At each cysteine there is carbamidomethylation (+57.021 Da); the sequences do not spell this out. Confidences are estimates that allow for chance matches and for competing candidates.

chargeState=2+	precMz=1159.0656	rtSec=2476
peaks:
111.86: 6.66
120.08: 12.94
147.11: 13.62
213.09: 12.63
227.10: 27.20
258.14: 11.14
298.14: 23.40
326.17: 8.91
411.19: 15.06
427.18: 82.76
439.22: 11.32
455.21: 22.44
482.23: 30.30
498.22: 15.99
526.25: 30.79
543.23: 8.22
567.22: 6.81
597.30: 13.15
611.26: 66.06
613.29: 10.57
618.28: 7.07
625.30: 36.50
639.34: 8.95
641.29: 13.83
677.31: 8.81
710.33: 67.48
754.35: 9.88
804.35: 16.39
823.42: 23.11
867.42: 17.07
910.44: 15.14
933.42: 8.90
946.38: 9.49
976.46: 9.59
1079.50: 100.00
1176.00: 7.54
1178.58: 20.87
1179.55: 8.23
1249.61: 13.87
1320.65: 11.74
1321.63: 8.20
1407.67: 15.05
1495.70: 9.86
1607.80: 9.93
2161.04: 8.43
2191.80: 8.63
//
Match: [Acetyl]-AAPEAEVLSSAAVPDLEWYEK - 99%
Mods: acetylation on the N-terminus | Monoisotopic mass: 2316.1162 Da | Precursor mass error: +0.2 ppm | Matched intensity: 80% | Bonds covered: 15 of 20 | Source protein: MAD2L1-binding protein (MAD2L1BP, Q15013) | Position in protein: 2-22 | Species: Homo sapiens | Stretches of unproven order: A1-E4, P14-D15, Y19-E20
Ion assignments:
147.11: y1
213.09: int. PD
227.10: int. PE
258.14: y2-H2O
298.14: int. APE
326.17: int. PDL
411.19: b4
427.18: int. PEAE
439.22: y3
455.21: int. PDLE
482.23: b5
526.25: int. PEAEV
611.26: b6
625.30: y4
641.29: int. PDLEW
710.33: b7
754.35: y5
804.35: int. PDLEWY
823.42: b8
867.42: y6
910.44: b9
1079.50: y8
1178.58: y9
1249.61: y10
1320.65: y11
1407.67: y12
1607.80: y14

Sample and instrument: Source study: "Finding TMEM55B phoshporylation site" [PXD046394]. The analysed material came from Homo sapiens. Sample details: strain: U2OS; material: cells; genotype: TMEM55B wild type-GFP expression (adenovirus); treatment: sodium arsenite; dose: 300 µM; time: 2 h; extract: GFP pull-down, gel band, chymotrypsin digest. Data were collected with HCD fragmentation on Orbitrap Fusion Lumos.